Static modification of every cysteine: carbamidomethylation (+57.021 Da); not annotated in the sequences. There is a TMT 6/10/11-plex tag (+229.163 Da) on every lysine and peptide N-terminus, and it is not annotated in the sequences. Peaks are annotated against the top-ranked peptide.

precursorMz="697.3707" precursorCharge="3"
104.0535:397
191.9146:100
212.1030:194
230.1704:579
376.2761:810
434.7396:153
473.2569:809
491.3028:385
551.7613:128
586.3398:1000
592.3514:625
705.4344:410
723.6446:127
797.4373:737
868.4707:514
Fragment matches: b3 = 586.3398; y1 = 376.2761; b2 = 473.2569; b5 = 797.4373; y3 = 592.3514; whole tag = 230.1704; b6 = 868.4707; y4 = 705.4344; Imm-M = 104.0535; y2 = 491.3028; internal-PN = 212.1030
Peptide matches: {"QDLPNAMNAAEITDK at M+1": 0.70, "QDLPNAMAVSELTDK": 0.20}
Neutral mass: 2089.090 Da (M+1 peak)

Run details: Sample origin: Danio rerio. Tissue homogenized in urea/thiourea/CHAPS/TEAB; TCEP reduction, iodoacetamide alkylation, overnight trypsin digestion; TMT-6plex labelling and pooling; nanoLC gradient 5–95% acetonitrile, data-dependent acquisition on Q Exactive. Recorded for this sample: material: testis; time: 21 days exposure. Proteins were digested with trypsin. The mass spectrometer was Q Exactive.